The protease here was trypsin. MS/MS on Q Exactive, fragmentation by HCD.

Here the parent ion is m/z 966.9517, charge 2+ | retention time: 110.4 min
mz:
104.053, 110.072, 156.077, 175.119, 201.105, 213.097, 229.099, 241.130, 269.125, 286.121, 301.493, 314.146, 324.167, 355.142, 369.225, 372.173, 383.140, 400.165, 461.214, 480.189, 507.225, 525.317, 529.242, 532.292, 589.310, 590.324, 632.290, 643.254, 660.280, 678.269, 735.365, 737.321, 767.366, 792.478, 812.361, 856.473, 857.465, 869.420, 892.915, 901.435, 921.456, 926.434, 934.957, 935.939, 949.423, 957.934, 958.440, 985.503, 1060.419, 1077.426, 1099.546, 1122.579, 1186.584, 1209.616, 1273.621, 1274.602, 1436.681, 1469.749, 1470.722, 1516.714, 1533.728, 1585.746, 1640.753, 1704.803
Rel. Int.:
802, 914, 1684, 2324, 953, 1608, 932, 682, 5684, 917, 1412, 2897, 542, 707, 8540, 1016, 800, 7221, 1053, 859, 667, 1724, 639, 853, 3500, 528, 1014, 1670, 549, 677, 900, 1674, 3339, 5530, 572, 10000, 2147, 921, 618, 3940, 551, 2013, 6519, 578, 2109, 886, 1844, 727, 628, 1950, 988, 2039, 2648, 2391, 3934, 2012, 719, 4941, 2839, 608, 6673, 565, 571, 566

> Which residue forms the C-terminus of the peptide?
Arginine (R)

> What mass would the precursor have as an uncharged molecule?
Applying (m/z − 1.00728) × 2 yields 1931.889 Da.

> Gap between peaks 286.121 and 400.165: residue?
gap=114.044; residue=asparagine (N); residue mass=114.043

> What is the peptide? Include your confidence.
MPGNPYSSNEPGIGPLM(ox)R (99%)

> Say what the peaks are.
856.473: y8+; 400.165: b4+; 1533.728: y14+; 269.125: internal PGN; 901.435: y17++; 1273.621: y12+; 589.310: y5+; 767.366: y14++; 1186.584: y11+; 1209.616: y12-CH4SO+; 175.119: y1+; 1077.426: b10+; 958.440: parent-NH3++; 643.254: b6-NH3+; 1099.546: y10+; 201.105: a2+; 229.099: b2+; 286.121: b3+; 957.934: parent-H2O++; 480.189: b5-NH3+; 532.292: y4+; 104.053: M immonium; 383.140: b4-NH3+; 985.503: y9+; 1436.681: y13+; 678.269: internal PYSSNE; 529.242: internal PGNPY; 1060.419: b10-NH3+; 892.915: y17-NH3++; 1516.714: y14-NH3+; 1704.803: y16+; 660.280: b6+

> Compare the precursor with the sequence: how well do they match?
Taking 966.9508 as the calculated m/z, the error equals +1.0 ppm.